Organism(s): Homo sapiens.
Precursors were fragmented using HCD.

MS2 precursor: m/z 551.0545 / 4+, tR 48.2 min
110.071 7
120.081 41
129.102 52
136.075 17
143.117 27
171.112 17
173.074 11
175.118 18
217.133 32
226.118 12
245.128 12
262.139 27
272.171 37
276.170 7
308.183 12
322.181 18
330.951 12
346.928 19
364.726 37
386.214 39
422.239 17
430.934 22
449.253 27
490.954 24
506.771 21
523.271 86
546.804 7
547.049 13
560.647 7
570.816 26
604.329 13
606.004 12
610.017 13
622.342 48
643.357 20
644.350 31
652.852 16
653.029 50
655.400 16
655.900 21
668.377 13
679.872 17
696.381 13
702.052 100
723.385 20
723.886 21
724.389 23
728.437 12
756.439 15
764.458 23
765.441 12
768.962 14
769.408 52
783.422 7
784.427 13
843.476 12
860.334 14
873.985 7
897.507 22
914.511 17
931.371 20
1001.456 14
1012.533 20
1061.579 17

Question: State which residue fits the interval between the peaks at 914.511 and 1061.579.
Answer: It works out to 147.068, which fits phenylalanine (F) (residue mass 147.068).

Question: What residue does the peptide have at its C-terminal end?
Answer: That is arginine (R).

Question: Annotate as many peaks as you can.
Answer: {"110.071": "immonium H", "120.081": "immonium F", "175.118": "y(1)", "217.133": "a(2)", "245.128": "b(2)", "262.139": "y(4)++", "272.171": "y(2)", "276.170": "FK internal", "322.181": "b(5)++", "386.214": "y(3)", "422.239": "b(7)++", "449.253": "y(7)++", "506.771": "y(8)++", "523.271": "y(4)", "570.816": "y(9)++", "606.004": "b(15)+++", "610.017": "y(15)+++", "622.342": "y(5)", "643.357": "b(5)", "644.350": "y(10)++", "652.852": "b(11)++", "653.029": "y(16)+++", "679.872": "y(11)++", "702.052": "y(17)+++", "723.385": "y(12)++", "723.886": "y(12)++ M+1", "724.389": "y(12)++ M+2", "756.439": "b(6)", "769.408": "y(6)", "843.476": "b(7)", "897.507": "y(7)", "914.511": "b(8)", "1012.533": "y(8)", "1061.579": "b(9)"}

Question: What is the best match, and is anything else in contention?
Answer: PFERLISAFKDKFVHNPR [very high, 99%]